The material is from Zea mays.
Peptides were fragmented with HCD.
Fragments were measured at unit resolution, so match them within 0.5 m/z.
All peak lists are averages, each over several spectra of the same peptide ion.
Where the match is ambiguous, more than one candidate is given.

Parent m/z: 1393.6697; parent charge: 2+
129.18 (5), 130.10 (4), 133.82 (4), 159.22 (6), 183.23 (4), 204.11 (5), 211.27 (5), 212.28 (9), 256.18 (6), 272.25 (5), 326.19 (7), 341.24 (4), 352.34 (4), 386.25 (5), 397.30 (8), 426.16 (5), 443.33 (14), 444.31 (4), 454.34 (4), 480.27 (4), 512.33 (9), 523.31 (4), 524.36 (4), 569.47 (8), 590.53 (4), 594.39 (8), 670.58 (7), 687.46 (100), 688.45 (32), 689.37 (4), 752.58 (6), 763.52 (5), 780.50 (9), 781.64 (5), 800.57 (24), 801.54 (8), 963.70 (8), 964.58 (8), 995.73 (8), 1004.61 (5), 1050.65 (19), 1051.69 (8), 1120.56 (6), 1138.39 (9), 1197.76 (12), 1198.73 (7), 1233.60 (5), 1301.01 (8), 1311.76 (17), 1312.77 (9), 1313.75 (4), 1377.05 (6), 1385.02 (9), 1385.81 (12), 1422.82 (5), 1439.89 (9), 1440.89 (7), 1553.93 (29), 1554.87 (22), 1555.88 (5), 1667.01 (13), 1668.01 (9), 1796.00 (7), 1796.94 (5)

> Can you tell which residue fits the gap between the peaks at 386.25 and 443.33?
Taking the difference yields 57.08, in agreement with glycine (G), residue mass 57.02.

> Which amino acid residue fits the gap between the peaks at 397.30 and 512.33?
The gap is 115.03, which matches aspartate (D), residue mass 115.03.

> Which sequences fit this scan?
- WPLDGPNPNEINQNFSYLPFGGGPR	confident, 99%

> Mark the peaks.
256.18: a2 | 272.25: y2 | 386.25: y4 | 397.30: b3 | 443.33: y5 | 444.31: y5 iso1 | 512.33: b4 | 569.47: b5 | 590.53: y6 | 670.58: y7-NH3 | 687.46: y7 | 688.45: y7 iso1 | 752.58: a7 | 763.52: b7-NH3 | 780.50: b7 | 781.64: b7 iso1 | 800.57: y8 | 801.54: y8 iso1 | 963.70: y9 | 1050.65: y10 | 1051.69: y10 iso1 | 1120.56: b10 | 1138.39: y21++ | 1197.76: y11 | 1198.73: y11 iso1 | 1233.60: b11 | 1301.01: y24++ | 1311.76: y12 | 1312.77: y12 iso1 | 1385.02: precursor-H2O++ | 1422.82: y13-NH3 | 1439.89: y13 | 1440.89: y13 iso1 | 1553.93: y14 | 1554.87: y14 iso1 | 1667.01: y15 | 1668.01: y15 iso1

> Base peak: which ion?
Identity of m/z 687.46: y7 - the last 7 residues (PFGGGPR), charge 1+.